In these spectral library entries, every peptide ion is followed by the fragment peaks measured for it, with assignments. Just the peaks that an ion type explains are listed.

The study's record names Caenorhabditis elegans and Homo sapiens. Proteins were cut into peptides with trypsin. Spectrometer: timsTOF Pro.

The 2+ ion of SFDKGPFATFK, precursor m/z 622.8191
1244.628 / 999 parent
1157.599 / 29 y10
1010.525 / 105 y9
992.518 / 10 y9-H2O
951.443 / 27 b9
933.447 / 44 b9-H2O
895.501 / 65 y8
850.406 / 15 b8
779.376 / 26 b7
767.407 / 196 y7
749.398 / 12 y7-H2O
710.384 / 68 y6
614.317 / 42 parent-NH3++
613.813 / 20 parent-H2O++
535.248 / 27 b5
517.243 / 15 b5-H2O
478.230 / 14 b4
466.274 / 28 y4
395.232 / 15 y3
391.198 / 16 internal-FDK
350.134 / 17 b3
294.184 / 18 y2
P(correct): 0.99

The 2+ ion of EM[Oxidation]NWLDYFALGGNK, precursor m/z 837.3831
1673.758 / 999 parent
1397.679 / 107 y12
1299.572 / 29 b10
1283.639 / 146 y11
1097.560 / 449 y10
984.477 / 609 y9
968.377 / 54 b7
950.373 / 82 b7-H2O
869.449 / 364 y8
805.319 / 107 b6
787.306 / 149 b6-H2O
706.387 / 244 y7
690.293 / 130 b5
672.277 / 143 b5-H2O
577.208 / 157 b4
559.319 / 361 y6
559.199 / 292 b4-H2O
549.212 / 132 a4
488.281 / 175 y5
391.130 / 104 b3
375.198 / 295 y4
373.119 / 99 b3-H2O
P(correct): 0.99

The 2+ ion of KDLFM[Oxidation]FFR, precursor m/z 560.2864
991.467 / 691 y7
876.436 / 999 y6
763.347 / 646 y5
616.296 / 820 y4
504.288 / 199 b4
469.261 / 258 y3
382.181 / 200 y5++
357.220 / 186 b3
P(correct): 0.99

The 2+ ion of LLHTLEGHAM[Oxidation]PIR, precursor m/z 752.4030
1503.804 / 999 parent
1390.732 / 31 y12
1277.647 / 164 y11
1259.631 / 40 y11-H2O
1213.648 / 35 y11-CH4SO
1140.580 / 34 y10
1076.586 / 10 y10-CH4SO
1039.537 / 15 y9
926.446 / 34 y8
797.411 / 36 y7
764.423 / 10 b7
733.412 / 17 y7-CH4SO
707.405 / 20 b6
603.327 / 15 y5
578.368 / 16 b5
560.351 / 11 b5-H2O
465.281 / 17 b4
364.236 / 23 b3
P(correct): 0.99